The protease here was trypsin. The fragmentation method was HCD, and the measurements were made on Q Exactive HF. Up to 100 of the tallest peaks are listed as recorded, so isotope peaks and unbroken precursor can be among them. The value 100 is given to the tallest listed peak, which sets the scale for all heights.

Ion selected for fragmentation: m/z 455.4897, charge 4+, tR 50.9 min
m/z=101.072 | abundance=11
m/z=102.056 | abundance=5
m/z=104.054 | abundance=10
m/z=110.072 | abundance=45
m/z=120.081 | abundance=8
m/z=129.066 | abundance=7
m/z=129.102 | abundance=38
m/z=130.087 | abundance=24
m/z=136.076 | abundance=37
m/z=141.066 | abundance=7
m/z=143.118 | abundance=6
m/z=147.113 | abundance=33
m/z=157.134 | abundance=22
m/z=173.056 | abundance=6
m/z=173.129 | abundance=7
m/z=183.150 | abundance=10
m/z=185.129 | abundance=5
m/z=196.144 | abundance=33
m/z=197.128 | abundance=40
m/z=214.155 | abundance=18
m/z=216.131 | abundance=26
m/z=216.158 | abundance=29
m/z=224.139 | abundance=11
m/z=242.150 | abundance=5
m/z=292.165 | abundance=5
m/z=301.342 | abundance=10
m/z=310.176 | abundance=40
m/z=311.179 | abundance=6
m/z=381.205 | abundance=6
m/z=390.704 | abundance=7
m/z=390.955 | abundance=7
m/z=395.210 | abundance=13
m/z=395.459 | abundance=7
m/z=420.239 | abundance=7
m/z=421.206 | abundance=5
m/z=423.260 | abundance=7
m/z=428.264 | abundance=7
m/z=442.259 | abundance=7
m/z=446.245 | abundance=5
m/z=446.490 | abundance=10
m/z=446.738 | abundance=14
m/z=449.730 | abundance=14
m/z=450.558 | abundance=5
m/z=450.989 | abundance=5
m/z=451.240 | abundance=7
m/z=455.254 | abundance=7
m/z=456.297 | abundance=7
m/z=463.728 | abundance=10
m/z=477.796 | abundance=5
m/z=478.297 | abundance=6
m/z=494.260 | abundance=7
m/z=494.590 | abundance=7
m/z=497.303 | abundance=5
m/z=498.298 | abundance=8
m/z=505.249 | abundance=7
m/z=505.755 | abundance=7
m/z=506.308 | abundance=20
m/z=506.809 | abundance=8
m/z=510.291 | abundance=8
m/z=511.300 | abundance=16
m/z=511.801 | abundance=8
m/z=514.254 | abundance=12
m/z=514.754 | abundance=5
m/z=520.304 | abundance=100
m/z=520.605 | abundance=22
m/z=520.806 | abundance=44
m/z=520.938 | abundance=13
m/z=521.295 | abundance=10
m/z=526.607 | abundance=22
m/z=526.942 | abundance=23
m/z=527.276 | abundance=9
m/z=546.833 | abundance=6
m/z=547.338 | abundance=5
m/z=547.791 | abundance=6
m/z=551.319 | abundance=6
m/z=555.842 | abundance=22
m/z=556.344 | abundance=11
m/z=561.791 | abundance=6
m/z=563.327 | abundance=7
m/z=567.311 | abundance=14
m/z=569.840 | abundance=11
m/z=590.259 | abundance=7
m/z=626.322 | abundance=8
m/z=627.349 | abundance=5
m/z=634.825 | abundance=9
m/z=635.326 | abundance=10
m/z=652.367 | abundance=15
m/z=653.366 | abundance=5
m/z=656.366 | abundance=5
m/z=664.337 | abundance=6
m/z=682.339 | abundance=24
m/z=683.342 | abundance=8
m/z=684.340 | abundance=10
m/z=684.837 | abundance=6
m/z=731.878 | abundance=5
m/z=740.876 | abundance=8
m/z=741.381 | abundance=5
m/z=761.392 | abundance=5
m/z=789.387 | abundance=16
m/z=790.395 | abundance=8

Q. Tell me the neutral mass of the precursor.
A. Neutral mass: 1817.930 Da; formula: (m/z − 1.00728) × 4.

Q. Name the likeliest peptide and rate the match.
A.
* QLPLSRDGYHTLQYK	probable, 90%

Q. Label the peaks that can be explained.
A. y(1) +K (147.11) | y(2) +Y (310.18) | y(4) +LQ (551.32) | y(5) +T (652.37) | y(11) 2+ (684.34) | y(12) 2+ +L (740.88) | y(12) 3+ (494.26) | y(13) 3+ +P (526.61) | y(13) 4+ (395.21) | b(2) +QL (242.15) | b(11) 2+ (634.83) | y(1)-H2O (129.10) | y(1)-NH3 (130.09) | y(2)-H2O (292.17) | y(3)-NH3 (421.21) | y(12)-H2O 2+ (731.88) | b(2)-H2O (224.14) | a(1) (101.07) | a(2) (214.16) | parent-H2O 4+ (450.99) | parent-NH3 4+ (451.24) | internal-PLSRDG (626.32) | imm(H) (110.07) | imm(Y) (136.08) | y(2) 13C (311.18) | y(13) 4+ 13C (395.46) | y(12) 3+ 13C (494.59) | y(13) 3+ 13C (526.94) | y(13) 3+ 13C2 (527.28) | b(11) 2+ 13C (635.33) | y(5) 13C (653.37) | y(11) 2+ 13C (684.84) | y(12) 2+ 13C (741.38)